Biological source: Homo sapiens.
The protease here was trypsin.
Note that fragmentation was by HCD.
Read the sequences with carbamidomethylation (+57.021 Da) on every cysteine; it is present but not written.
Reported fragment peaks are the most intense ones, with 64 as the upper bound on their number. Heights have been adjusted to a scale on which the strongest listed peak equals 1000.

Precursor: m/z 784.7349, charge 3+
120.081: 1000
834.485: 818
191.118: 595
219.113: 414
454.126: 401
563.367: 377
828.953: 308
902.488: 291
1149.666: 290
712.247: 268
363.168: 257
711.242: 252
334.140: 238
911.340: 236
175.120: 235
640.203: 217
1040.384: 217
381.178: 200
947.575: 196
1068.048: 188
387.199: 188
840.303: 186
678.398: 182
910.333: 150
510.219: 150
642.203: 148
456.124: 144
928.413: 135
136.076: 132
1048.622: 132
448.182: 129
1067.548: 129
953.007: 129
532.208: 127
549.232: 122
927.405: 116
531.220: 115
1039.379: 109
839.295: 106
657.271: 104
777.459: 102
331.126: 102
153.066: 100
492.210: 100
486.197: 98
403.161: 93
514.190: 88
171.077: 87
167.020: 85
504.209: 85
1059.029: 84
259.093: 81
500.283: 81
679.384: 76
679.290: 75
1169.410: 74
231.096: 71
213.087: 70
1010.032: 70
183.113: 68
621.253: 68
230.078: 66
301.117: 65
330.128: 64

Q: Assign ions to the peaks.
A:
120.08	Imm-F
136.08	Imm-Y
175.12	y1+
191.12	a2+
219.11	b2+
230.08	int(DN)
301.12	int(ADN)
331.13	int(DNT)
334.14	b3+
363.17	int(NTF)
448.18	b4+
531.22	b5-H2O+
532.21	b5-NH3+
549.23	b5+
563.37	y4+
678.40	y5+
777.46	y6+
828.95	y15++
834.49	y7+
902.49	y16++
947.58	y8+
953.01	y17++
1010.03	y18++
1048.62	y9+
1059.03	y19-NH3++
1067.55	y19++
1068.05	y19++ isotope
1149.67	y10+

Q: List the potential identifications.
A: FADNTFSGSYITTIGVDFKIR (99%)

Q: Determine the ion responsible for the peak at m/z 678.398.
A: The annotation at m/z 678.398 is y5+, which stands for the last 5 residues (DFKIR), charge 1+.